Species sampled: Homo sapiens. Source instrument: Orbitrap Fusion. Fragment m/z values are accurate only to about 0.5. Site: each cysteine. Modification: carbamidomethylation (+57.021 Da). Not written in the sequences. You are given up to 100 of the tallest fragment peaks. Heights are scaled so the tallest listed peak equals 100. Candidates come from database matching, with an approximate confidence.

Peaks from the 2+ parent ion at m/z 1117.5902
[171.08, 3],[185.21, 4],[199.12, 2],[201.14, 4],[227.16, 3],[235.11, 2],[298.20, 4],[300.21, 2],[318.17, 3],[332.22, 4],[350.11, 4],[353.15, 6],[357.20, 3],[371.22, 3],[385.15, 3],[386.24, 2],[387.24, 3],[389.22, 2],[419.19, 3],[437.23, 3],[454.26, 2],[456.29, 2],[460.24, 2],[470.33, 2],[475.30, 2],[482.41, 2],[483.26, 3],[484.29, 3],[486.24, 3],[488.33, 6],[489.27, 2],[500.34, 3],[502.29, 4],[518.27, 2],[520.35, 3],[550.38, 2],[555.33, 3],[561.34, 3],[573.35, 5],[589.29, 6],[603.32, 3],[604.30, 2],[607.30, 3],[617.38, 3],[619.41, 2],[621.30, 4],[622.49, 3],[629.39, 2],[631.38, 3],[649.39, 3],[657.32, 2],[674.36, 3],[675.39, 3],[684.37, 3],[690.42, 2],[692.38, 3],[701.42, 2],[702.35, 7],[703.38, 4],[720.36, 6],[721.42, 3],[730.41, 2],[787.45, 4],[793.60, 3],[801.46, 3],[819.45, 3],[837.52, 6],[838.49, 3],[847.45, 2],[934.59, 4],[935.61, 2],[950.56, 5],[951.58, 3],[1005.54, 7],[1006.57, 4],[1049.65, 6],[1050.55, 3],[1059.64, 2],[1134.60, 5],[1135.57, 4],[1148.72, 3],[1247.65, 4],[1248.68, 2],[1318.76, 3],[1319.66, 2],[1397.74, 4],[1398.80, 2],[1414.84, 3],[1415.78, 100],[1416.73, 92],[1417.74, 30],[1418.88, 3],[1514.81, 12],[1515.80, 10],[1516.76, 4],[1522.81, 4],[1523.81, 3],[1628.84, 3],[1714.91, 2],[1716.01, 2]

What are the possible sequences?
#1 AVFSDSLVPALEAFGLEGVFR(+10) 99%

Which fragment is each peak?
171.08 = b(2); 185.21 = y(1); 300.21 = b(3)-H2O; 318.17 = b(3); 332.22 = y(2); 387.24 = b(4)-H2O; 470.33 = y(4)-H2O; 488.33 = y(4); 489.27 = y(4) isotope; 502.29 = b(5)-H2O; 520.35 = b(5); 589.29 = b(6)-H2O; 607.30 = b(6); 617.38 = y(5); 692.38 = a(7); 702.35 = b(7)-H2O; 720.36 = b(7); 721.42 = b(7) isotope; 730.41 = y(6); 787.45 = y(7); 801.46 = b(8)-H2O; 819.45 = b(8); 934.59 = y(8); 935.61 = y(8) isotope; 1005.54 = y(9); 1006.57 = y(9) isotope; 1134.60 = y(10); 1135.57 = y(10) isotope; 1247.65 = y(11); 1248.68 = y(11) isotope; 1318.76 = y(12); 1319.66 = y(12) isotope; 1397.74 = y(13)-H2O; 1415.78 = y(13); 1416.73 = y(13) isotope; 1514.81 = y(14); 1515.80 = y(14) isotope; 1714.91 = y(16); 1716.01 = y(16) isotope

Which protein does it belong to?
2',5'-phosphodiesterase 12 (PDE12, Q6L8Q7), residues 355 to 375.

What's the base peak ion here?
It is y(13) at m/z 1415.78: the last 13 residues (PALEAFGLEGVFR), charge 1+.